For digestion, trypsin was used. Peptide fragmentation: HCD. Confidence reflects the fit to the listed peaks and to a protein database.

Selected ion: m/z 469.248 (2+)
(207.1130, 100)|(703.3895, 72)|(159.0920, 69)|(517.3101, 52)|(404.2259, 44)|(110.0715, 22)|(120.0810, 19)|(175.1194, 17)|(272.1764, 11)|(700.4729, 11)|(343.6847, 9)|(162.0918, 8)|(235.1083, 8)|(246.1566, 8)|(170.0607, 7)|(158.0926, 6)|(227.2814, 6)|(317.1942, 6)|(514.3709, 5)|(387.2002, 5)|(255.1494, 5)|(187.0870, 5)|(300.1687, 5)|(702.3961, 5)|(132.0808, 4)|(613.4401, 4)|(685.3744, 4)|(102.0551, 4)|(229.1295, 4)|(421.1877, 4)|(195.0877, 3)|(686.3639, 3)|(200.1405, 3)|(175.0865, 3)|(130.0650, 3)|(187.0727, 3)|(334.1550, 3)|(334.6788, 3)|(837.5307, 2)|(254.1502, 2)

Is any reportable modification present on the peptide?
No, none to report.

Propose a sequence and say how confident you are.
SFWLSAAR
Match confidence: confident, 99%

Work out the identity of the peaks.
120.0810 [immonium F], 158.0926 [y(1)-NH3], 159.0920 [immonium W], 175.1194 [y(1)], 207.1130 [a(2)], 229.1295 [y(2)-NH3], 235.1083 [b(2)], 246.1566 [y(2)], 300.1687 [y(3)-NH3], 317.1942 [y(3)], 334.1550 [internal FW], 343.6847 [y(6)-NH3^2], 387.2002 [y(4)-NH3], 404.2259 [y(4)], 421.1877 [b(3)], 517.3101 [y(5)], 685.3744 [y(6)-H2O], 686.3639 [y(6)-NH3], 703.3895 [y(6)]

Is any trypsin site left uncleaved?
None.

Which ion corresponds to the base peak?
What appears at m/z 207.1130 is a(2), namely the first 2 residues (SF), charge 1+, minus CO.

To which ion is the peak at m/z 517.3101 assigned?
The peak at m/z 517.3101 comes from y(5), that is, the last 5 residues (LSAAR), charge 1+.

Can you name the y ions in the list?
y1, y2, y3, y4, y5 and y6.